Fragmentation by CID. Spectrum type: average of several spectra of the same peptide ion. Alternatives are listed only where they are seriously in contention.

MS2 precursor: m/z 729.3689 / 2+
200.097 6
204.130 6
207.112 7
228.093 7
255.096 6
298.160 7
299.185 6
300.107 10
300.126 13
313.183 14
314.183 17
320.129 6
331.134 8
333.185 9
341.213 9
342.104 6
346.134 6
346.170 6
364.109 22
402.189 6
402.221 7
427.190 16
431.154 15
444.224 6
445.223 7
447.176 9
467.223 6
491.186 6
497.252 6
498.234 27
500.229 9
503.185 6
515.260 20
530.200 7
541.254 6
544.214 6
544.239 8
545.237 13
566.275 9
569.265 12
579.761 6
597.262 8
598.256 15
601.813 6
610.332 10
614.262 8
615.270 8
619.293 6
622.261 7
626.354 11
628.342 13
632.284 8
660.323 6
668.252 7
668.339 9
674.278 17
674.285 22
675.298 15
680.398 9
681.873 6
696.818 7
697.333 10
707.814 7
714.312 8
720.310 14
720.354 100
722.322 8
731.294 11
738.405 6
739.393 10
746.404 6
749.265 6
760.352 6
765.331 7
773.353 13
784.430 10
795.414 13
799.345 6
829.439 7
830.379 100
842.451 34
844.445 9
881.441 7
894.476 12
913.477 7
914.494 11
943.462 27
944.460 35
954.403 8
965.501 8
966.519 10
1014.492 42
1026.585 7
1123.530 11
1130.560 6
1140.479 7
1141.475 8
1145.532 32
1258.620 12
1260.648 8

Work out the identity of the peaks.
204.130  y2+
674.285  y6+
773.353  y7+
830.379  y8+
943.462  y9+
1014.492  y10+
1145.532  y11+
1258.620  y12+
200.097  b2+
313.183  b3+
444.224  b4+
515.260  b5+
628.342  b6+
784.430  b8+
541.254  y5-H2O+
427.190  b4-NH3+
497.252  b5-H2O+
498.234  b5-NH3+
610.332  b6-H2O+
668.339  b7-NH3+
881.441  b9-H2O+
720.354  precursor-H2O++
341.213  AIGV internal
675.298  y6+ iso1

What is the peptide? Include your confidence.
QAIMAIGVDEEPGK (99%)